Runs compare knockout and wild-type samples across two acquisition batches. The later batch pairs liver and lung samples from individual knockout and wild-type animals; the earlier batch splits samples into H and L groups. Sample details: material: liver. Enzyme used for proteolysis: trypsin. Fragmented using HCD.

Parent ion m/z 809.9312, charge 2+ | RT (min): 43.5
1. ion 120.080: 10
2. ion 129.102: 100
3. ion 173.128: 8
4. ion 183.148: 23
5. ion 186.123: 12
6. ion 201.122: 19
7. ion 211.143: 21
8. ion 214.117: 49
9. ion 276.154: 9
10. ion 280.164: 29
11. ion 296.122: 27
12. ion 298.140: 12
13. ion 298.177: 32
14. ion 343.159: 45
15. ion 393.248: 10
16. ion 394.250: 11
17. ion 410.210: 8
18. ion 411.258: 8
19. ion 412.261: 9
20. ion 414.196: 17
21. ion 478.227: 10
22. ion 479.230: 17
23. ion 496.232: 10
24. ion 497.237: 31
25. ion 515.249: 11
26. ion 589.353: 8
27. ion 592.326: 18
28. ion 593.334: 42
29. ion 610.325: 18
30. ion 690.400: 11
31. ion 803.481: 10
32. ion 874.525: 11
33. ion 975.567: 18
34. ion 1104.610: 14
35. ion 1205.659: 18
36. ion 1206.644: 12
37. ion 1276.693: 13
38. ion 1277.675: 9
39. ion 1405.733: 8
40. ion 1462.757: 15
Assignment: (+57.02)-VGEATETALTTLVEK
Match probability: 85%
PTMs: carbamidomethylation on the N-terminus; Mass error: +1.1 ppm; Share of listed intensity explained: 51%; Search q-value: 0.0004; Precursor neutral mass: 1617.848 Da; Stretches of unproven order: T11-V13, E14-K15
Annotated peaks:
276.154 → y2
589.353 → y5
690.400 → y6
803.481 → y7
874.525 → y8
975.567 → y9
1104.610 → y10
1205.659 → y11
1276.693 → y12
1405.733 → y13
1462.757 → y14
214.117 → b2
343.159 → b3
414.196 → b4
497.237 → b5-18
129.102 → a1
186.123 → a2